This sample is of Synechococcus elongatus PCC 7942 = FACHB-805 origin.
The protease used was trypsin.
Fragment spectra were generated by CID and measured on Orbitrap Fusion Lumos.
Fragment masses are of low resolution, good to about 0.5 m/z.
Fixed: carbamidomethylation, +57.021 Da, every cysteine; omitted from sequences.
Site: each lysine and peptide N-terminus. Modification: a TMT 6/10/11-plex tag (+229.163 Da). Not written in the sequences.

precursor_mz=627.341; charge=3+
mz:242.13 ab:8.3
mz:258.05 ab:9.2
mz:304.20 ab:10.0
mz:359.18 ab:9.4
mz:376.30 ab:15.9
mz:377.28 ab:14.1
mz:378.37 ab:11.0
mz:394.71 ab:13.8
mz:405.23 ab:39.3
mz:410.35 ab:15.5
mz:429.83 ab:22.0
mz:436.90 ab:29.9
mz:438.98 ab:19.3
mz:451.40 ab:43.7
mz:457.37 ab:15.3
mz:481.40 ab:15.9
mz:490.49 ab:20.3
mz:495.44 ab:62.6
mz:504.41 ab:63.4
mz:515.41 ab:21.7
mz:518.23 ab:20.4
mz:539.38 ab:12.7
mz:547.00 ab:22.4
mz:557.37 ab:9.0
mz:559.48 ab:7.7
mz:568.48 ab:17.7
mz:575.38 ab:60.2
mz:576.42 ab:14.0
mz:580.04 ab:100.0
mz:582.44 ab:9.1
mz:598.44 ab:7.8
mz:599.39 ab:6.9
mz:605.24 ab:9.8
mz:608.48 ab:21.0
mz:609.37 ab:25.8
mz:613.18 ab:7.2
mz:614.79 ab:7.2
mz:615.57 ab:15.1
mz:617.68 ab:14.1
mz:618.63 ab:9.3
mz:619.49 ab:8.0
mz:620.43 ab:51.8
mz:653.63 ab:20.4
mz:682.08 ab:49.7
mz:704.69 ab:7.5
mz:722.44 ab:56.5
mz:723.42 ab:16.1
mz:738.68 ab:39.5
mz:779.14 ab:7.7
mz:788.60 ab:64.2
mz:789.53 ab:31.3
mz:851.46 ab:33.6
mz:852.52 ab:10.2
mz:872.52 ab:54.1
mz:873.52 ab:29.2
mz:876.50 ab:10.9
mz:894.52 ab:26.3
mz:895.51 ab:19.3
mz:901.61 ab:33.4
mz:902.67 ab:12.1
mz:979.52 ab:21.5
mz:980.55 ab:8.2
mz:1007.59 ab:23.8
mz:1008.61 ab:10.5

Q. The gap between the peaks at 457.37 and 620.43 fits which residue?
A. The step is 163.06; tyrosine (Y) has residue mass 163.06 and matches it.

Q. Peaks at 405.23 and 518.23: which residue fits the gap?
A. The gap amounts to 113.00; the matching residue is leucine or isoleucine (L/I) at residue mass 113.08.

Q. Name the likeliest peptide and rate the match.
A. NLYPALQEFGLTER (confidence 99%)

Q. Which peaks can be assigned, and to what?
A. y2 at 304.20; y3 at 405.23; y4 at 518.23; y5 at 575.38; y6 at 722.44; y7 at 851.46; y8 at 979.52; y8++ at 490.49; y9++ at 547.00; y10++ at 582.44; b2 at 457.37; b3 at 620.43; b5 at 788.60; b6 at 901.61; b7++ at 515.41; b8++ at 580.04; b9++ at 653.63; b10++ at 682.08; b11++ at 738.68; y5-H2O at 557.37; y5 isotope at 576.42; y6 isotope at 723.42; b5 isotope at 789.53; y7 isotope at 852.52; b6 isotope at 902.67; y8 isotope at 980.55

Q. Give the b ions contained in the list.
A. b2, b3, b5, b6, b7, b8, b9, b10 and b11.